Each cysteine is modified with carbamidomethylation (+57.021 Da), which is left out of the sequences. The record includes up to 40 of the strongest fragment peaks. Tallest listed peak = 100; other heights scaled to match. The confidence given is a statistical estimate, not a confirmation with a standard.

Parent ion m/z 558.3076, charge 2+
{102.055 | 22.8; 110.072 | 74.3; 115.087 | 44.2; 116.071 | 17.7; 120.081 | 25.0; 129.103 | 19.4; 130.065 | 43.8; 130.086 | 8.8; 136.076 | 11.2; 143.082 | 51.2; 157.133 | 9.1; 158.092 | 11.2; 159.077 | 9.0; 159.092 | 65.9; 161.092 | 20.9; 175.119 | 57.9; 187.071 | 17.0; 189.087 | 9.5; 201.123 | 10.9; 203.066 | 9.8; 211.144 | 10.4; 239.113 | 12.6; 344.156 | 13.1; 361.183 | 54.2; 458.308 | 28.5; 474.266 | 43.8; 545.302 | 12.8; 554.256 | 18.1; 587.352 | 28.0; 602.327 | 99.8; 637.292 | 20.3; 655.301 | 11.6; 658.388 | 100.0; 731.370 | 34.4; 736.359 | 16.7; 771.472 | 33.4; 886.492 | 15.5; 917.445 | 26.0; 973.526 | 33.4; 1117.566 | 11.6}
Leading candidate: AASDIAEGLIR (99%)
Elemental formula: C47H82N14O17 | Calculated mass: 1114.5982 Da | Error: +2.2 ppm | Bonds covered: 7 of 10 | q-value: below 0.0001 | Neutral mass: 1114.601 Da
Peak assignments: 102.055 immonium E, 115.087 a2, 143.082 b2, 158.092 y1-NH3, 175.119 y1, 458.308 y4, 587.352 y5, 658.388 y6, 771.472 y7, 886.492 y8, 973.526 y9

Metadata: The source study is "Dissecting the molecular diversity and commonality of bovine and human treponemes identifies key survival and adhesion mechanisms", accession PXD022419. Conditions of this sample: material: cell pellet. The digestion used trypsin. Note that the instrument was Q Exactive.